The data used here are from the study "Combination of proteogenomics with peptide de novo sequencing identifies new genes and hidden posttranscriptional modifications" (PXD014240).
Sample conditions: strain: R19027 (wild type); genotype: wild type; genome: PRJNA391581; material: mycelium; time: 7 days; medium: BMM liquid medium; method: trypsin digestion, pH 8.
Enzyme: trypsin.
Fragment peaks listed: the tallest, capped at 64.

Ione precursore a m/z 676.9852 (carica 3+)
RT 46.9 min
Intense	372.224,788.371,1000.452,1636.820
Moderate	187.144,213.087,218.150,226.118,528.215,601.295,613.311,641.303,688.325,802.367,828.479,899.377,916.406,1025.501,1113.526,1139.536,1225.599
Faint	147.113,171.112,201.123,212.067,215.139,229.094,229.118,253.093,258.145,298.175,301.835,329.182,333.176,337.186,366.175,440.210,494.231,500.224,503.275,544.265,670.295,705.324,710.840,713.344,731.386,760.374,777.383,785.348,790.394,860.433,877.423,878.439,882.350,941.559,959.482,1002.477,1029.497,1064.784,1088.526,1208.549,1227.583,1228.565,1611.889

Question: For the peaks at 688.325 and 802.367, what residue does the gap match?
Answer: They sit 114.042 apart, and that matches asparagine (N) (residue mass 114.043).

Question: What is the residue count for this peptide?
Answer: Length: 18 residues.

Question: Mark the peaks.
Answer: 147.113 is y1, 201.123 is int(DI-CO), 213.087 is int(PD), 226.118 is int(PQ), 229.094 is int(NN), 229.118 is int(DI), 253.093 is int(DH), 258.145 is y2-NH3, 366.175 is int(DHI), 372.224 is y3, 440.210 is int(PDIN), 494.231 is int(QDHI), 500.224 is a4, 528.215 is b4, 544.265 is y5, 601.295 is y6, 613.311 is a5, 641.303 is b5, 688.325 is y7, 760.374 is a6, 785.348 is y8-NH3, 788.371 is b6, 802.367 is y8, 877.423 is y16²⁺, 899.377 is y9-NH3, 916.406 is y9, 1000.452 is b8, 1029.497 is y10, 1113.526 is b9, 1227.583 is b10

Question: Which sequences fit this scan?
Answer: FQDHIFPDINNSGGDPQK
Assignment confidence: 99%
Alternative assignments: none
Probably mixed in: LKGITSLDLQPGEKHEVEVEGLDAK [z=4] - 218.150 is y2, 333.176 is y3, 828.479 is b8, 860.433 is y8, 941.559 is b9, 1225.599 is y11, 1636.820 is y15